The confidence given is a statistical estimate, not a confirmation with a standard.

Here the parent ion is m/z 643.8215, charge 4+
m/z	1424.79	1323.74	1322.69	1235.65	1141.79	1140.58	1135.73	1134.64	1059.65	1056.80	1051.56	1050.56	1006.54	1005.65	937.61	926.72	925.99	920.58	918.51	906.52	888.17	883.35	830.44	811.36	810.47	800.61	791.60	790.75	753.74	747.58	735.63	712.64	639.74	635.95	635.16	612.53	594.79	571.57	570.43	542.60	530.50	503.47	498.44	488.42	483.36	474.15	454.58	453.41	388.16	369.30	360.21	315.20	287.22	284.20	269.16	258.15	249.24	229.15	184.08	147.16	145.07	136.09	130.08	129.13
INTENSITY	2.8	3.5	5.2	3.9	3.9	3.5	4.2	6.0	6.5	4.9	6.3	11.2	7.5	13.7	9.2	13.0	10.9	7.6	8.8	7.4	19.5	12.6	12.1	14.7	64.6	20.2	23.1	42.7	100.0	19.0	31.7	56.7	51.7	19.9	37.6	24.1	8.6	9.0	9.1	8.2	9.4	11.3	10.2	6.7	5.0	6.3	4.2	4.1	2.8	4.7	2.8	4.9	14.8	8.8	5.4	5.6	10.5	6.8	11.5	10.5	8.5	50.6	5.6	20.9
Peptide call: GSGLGARGSSYGVTSTESYKETLHK - 0.99
Modified residues: none | Monoisotopic mass: 2571.2565 Da | Precursor error: +0.1 ppm | Intensity explained: 53% | Cleavages seen: 14 of 24 | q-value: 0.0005 | Protein: RNA-binding protein 10 (RBM10, P98175) | Protein positions: 896-920 | Species: Homo sapiens
Fragment matches: 129.13: y1-H2O, 136.09: Y immonium, 145.07: b2, 147.16: y1, 184.08: b3-H2O, 284.20: y2, 287.22: a4, 315.20: b4, 498.44: y4, 503.47: y8++, 712.64: y12++, 753.74: y21+++, 790.75: y14++, 810.47: y23+++, 830.44: b10, 906.52: y16-H2O++, 918.51: y7, 1005.65: y8, 1006.54: y8 isotope, 1050.56: b12, 1051.56: b12 isotope, 1056.80: y19-H2O++, 1134.64: y9, 1135.73: y9 isotope, 1235.65: y10, 1322.69: y11, 1323.74: y11 isotope

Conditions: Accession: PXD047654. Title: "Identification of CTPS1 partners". The material is from Homo sapiens. Sample conditions: strain: HEK293T; material: cells; extract: GFP-Trap immunoprecipitate, on-bead tryptic digest. Proteins were subjected to digestion with trypsin. MS/MS on Orbitrap Fusion, fragmentation by HCD. Low-resolution MS/MS; allow 0.5 m/z on fragment masses.